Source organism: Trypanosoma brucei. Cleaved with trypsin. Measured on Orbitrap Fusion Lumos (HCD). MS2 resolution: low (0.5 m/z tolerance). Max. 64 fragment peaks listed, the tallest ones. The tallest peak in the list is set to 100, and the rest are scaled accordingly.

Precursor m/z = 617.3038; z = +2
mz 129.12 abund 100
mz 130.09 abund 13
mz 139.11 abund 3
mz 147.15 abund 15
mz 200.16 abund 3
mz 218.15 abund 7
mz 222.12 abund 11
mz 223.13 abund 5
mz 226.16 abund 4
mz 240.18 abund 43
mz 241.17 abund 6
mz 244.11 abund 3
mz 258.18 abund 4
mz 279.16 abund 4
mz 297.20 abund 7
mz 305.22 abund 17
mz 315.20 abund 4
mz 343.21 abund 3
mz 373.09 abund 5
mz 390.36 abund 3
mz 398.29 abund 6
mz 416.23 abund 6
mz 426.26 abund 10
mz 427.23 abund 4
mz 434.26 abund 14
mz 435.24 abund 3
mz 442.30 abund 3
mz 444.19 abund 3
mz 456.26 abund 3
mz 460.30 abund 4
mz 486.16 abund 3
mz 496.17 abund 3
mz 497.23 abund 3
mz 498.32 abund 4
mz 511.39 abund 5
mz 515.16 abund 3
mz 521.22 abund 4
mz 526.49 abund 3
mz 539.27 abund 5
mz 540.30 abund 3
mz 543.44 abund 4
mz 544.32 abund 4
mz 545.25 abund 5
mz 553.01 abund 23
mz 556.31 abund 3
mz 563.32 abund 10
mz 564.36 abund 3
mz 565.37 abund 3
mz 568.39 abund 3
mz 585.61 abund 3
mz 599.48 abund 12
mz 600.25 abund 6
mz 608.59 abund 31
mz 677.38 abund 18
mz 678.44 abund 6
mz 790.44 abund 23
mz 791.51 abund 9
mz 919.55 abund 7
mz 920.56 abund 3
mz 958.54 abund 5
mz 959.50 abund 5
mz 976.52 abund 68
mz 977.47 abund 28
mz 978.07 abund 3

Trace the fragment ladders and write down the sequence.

The 2+ precursor ion, m/z 617.3038, has neutral mass 1232.593 Da.

The y series is read from the C-terminus and starts from water plus a proton (19.018):
y1 147.15: +128.13 = K/Q
y2 218.15: +71.00 = A
y3 305.22: +87.07 = S
y4 434.26: +129.04 = E
y5 563.32: +129.06 = E
y6 677.38: +114.06 = N
y7 790.44: +113.06 = L/I
y8 919.55: +129.11 = E
y9 976.52: +56.97 = G
From the last y ion up to MH+: 257.08 = possibly A + W, or C(+57.02) + P, or E + K/Q, or R + T (order not shown)

b ladder, read from the N-terminal end, beginning with a proton (1.007):
b2 258.18: +257.17 = possibly A + W, or C(+57.02) + P, or E + K/Q, or R + T (order not shown)
b3 315.20: +57.02 = G
b4 444.19: +128.99 = E

Sequence with mass gaps: {257.17}GELNEESA(K/Q). Any L could be I.

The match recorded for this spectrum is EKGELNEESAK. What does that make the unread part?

257.17: EK, 257.138 by calculation
Calculated mass 1232.588 Da; observed 1232.593 Da.

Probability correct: 99%
Fragment ions:
y1: 147.15
y2: 218.15
y3: 305.22
y4: 434.26
y5: 563.32
y6: 677.38
y7: 790.44
y8: 919.55
y8(2+): 460.30
y9: 976.52
y10(2+): 553.01
b2: 258.18
b3: 315.20
b4: 444.19
y1-H2O: 129.12
y2-H2O: 200.16
y5-H2O: 545.25
y9-H2O: 958.54
b2-H2O: 240.18
b3-H2O: 297.20
b4-H2O: 426.26
b5-H2O: 539.27
p-H2O(2+): 608.59
y4 iso1: 435.24
y5 iso1: 564.36
y6 iso1: 678.44
y7 iso1: 791.51
y8 iso1: 920.56
y9 iso1: 977.47